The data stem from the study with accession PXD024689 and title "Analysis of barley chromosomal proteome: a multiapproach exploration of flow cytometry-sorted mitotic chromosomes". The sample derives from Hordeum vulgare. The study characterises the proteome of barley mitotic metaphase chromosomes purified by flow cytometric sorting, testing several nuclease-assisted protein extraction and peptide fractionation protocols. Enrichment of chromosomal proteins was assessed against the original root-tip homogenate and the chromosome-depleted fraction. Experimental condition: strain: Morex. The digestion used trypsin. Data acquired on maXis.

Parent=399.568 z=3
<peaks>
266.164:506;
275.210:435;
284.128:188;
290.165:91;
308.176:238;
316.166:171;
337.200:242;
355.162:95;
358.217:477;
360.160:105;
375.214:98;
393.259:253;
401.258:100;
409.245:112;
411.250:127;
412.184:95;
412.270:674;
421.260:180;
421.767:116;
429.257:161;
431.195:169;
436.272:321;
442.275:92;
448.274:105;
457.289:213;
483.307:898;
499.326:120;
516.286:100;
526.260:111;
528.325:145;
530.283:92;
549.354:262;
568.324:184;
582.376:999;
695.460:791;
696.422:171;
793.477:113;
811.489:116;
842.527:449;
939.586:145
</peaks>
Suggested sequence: ADAPFLVAHKK
Confidence: near certain, 99%
Alternative assignments: n/a
Modifications: none | Chemical formula: C56H89N15O14 | Calculated monoisotopic mass: 1195.6713 Da | Explained intensity: 68% | Cleavage: one end was not made by the enzyme | Residues whose order the peaks leave open: A1-A3
Assignments: [(582.376, "y5"), (483.307, "y4"), (695.460, "y6"), (412.270, "y3"), (266.164, "HK internal"), (358.217, "PFL internal"), (842.527, "y7"), (275.210, "y2"), (436.272, "VAHK internal"), (337.200, "AHK internal"), (284.128, "DAP internal"), (421.260, "LVAH internal"), (316.166, "APF internal"), (431.195, "DAPF internal"), (939.586, "y8"), (421.767, "y7^2+"), (355.162, "b4")]